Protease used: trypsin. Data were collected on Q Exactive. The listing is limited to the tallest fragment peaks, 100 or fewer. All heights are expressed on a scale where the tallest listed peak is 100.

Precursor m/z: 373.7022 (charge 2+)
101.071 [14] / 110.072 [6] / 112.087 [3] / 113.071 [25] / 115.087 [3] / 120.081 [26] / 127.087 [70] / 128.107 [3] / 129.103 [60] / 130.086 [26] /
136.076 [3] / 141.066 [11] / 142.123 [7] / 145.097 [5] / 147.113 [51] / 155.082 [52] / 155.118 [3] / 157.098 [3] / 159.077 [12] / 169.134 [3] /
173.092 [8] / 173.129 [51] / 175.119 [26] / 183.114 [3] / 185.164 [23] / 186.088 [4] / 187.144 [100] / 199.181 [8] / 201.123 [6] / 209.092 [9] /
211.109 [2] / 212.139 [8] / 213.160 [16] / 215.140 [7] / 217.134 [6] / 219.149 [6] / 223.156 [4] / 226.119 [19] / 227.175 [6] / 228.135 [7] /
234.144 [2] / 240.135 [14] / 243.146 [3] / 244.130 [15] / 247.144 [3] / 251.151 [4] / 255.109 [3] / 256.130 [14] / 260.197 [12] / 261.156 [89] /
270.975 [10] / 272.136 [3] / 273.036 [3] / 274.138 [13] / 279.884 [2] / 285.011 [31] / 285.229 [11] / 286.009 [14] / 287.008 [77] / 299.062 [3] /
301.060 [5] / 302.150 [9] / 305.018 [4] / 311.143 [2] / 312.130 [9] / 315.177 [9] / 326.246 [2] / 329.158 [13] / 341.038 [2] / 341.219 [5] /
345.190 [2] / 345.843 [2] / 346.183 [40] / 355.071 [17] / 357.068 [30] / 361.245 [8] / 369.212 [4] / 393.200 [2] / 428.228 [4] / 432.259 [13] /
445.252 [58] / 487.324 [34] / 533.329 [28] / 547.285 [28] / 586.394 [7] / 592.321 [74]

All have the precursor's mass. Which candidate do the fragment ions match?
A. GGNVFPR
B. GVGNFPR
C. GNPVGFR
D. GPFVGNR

Option D: GPFVGNR. Matched b and y ions per candidate: 2 for A, 3 for B, 2 for C and 7 for D.

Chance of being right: 0.99
Fragment ions: 112.087 [imm. R-NH3], 120.081 [imm. F], 127.087 [a2], 155.082 [b2], 175.119 [y1], 272.136 [y2-NH3], 302.150 [b3], 329.158 [y3-NH3], 345.190 [y6^2], 346.183 [y3], 428.228 [y4-NH3], 445.252 [y4], 592.321 [y5]